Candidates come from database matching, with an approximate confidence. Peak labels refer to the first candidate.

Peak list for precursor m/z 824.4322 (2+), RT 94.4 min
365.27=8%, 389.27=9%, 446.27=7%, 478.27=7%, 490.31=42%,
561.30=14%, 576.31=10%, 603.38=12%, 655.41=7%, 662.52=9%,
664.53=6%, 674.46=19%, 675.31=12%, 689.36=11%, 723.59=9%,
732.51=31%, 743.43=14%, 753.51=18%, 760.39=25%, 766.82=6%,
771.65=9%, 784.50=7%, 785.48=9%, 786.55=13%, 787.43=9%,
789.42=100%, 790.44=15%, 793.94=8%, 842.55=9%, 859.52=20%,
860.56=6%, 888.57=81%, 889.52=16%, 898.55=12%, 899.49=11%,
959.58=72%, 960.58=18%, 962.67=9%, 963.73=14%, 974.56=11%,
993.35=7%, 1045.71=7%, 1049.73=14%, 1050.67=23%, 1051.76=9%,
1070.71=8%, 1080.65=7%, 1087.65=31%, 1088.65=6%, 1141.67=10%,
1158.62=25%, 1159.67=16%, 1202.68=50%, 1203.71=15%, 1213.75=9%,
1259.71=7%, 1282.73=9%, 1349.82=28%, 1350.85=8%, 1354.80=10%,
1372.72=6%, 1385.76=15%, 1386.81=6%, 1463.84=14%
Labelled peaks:
389.27: y(3)
490.31: y(4)
603.38: y(5)
674.46: y(6)
789.42: y(7)
888.57: y(8)
959.58: y(9)
1087.65: y(10)
1202.68: y(11)
1349.82: y(12)
1463.84: y(13)
732.51: y(13)++
446.27: b(4)
561.30: b(5)
689.36: b(6)
760.39: b(7)
859.52: b(8)
974.56: b(9)
1045.71: b(10)
1158.62: b(11)
1259.71: b(12)
1372.72: b(13)
1070.71: y(10)-NH3
723.59: y(13)-H2O++
743.43: b(7)-NH3
1141.67: b(11)-NH3
1354.80: b(13)-H2O
790.44: y(7) iso1
860.56: b(8) iso1
889.52: y(8) iso1
960.58: y(9) iso1
1088.65: y(10) iso1
1159.67: b(11) iso1
1203.71: y(11) iso1
1350.85: y(12) iso1
Top candidate: AINFDQAVDALTIEK, probability 99%
Modifications: none
Molecular formula: C73H118N18O25
Error: -1.0 ppm
Bonds covered: 12 of 14
From protein: Membrane protein P80 (mhp363, Q600U1)
Position in protein: 195-209
Organism: Mesomycoplasma hyopneumoniae
Specificity: one end was not made by the enzyme
Order not shown by the fragments: A1-I2, E14-K15

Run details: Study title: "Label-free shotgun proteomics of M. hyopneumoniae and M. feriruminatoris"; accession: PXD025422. The study's record names Mesomycoplasma hyopneumoniae 232 and Mycoplasma feriruminatoris. Enzyme: trypsin. For these measurements the instrument was LTQ Orbitrap Velos and fragmentation was done by CID. Expect fragment mass errors of up to 0.5 m/z.